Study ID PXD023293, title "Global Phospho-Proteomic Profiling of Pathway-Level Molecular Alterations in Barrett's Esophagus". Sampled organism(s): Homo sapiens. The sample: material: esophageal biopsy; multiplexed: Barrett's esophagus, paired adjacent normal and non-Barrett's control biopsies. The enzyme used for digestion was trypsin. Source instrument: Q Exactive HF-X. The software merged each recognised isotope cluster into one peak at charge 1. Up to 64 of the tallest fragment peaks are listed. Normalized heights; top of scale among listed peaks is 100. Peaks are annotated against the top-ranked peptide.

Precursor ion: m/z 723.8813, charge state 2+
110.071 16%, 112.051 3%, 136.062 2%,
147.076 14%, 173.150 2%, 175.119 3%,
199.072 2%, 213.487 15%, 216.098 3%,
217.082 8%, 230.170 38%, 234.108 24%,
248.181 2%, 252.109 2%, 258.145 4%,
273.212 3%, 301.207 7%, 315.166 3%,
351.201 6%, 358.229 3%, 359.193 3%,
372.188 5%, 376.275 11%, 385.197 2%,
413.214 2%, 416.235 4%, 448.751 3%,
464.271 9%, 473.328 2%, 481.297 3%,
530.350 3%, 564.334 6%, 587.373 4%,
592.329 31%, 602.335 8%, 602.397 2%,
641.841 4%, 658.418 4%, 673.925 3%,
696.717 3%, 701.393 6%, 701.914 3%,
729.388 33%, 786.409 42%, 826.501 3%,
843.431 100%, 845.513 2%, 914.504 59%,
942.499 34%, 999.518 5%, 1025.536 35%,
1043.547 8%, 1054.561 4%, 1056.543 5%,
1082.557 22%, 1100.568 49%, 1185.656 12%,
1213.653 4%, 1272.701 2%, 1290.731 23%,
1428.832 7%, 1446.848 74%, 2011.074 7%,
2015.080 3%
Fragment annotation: Imm-H (110.071), y1 (147.076), y2-H2O (216.098), y2-NH3 (217.082), cleaved tag (230.170), y2 (234.108), internal-HGG (252.109), internal-GVT (258.145), a1 (273.212), b1 (301.207), internal-GGVT (315.166), internal-TGLS (359.193), b6-H2O 2+ (413.214), b2 (464.271), a3 (564.334), b3 (592.329), b11-H2O 2+ (641.841), a4 (701.393), b4 (729.388), b5 (786.409), b6 (843.431), a7 (914.504), b7 (942.499), b8-H2O (1025.536), b8 (1043.547), b9-H2O (1082.557), b9 (1100.568), a10 (1185.656), b10 (1213.653)
Match: [TMT6plex]-AYQHGGVTGLSQ (prob. 0.99)
PTMs: a TMT 6/10/11-plex tag on the N-terminus
Error: +1.0 ppm
Share of listed intensity explained: 71%
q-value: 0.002
Organism: Homo sapiens
Specificity: one end was not made by the enzyme